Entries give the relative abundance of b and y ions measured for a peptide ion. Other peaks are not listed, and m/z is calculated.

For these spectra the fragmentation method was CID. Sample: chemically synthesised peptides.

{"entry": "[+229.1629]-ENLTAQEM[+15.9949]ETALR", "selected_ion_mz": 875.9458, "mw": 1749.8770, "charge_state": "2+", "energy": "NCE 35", "msms": [[359.213,100,"b1"],[460.288,100,"y4"],[687.387,100,"b4"],[1015.526,100,"b7"]]}

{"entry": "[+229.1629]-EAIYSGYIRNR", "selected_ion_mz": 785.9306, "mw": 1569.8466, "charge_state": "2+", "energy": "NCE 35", "msms": [[289.162,4,"y2"],[359.213,33,"b1"],[430.250,30,"b2"],[514.767,4,"y8 2+"],[543.334,41,"b3"],[571.309,4,"y9 2+"],[606.828,100,"y10 2+"],[641.853,26,"b9 2+"],[698.875,78,"b10 2+"],[706.397,26,"b4"],[721.410,7,"y5"],[778.432,100,"y6"],[793.429,7,"b5"],[850.451,7,"b6"],[865.464,11,"y7"],[1013.514,19,"b7"],[1028.527,19,"y8"],[1126.598,11,"b8"],[1141.611,7,"y9"],[1212.648,15,"y10"],[1282.699,11,"b9"],[1396.742,22,"b10"]]}

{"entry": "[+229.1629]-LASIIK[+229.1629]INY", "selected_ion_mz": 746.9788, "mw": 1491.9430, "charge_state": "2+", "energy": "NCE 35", "msms": [[343.254,26,"b1"],[414.291,22,"b2"],[501.323,25,"b3"],[542.878,100,"b6 2+"],[599.420,80,"b7 2+"],[614.407,28,"b4"],[656.442,64,"b8 2+"],[727.492,22,"b5"],[766.466,29,"y4"],[879.550,37,"y5"],[992.634,13,"y6"],[1079.666,30,"y7"],[1084.749,3,"b6"],[1150.703,39,"y8"],[1197.833,1,"b7"]]}

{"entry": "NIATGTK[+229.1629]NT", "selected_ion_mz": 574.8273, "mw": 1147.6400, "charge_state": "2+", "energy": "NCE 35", "msms": [[228.134,24,"b2"],[234.108,9,"y2"],[299.171,23,"b3"],[375.221,3,"y5 2+"],[400.219,24,"b4"],[425.745,7,"y6 2+"],[457.241,10,"b5"],[458.277,27,"b7 2+"],[461.264,85,"y7 2+"],[515.298,100,"b8 2+"],[558.288,47,"b6"],[591.366,11,"y3"],[692.414,12,"y4"],[749.435,45,"y5"],[850.483,47,"y6"],[915.546,30,"b7"],[921.520,50,"y7"],[1029.589,1,"b8"]]}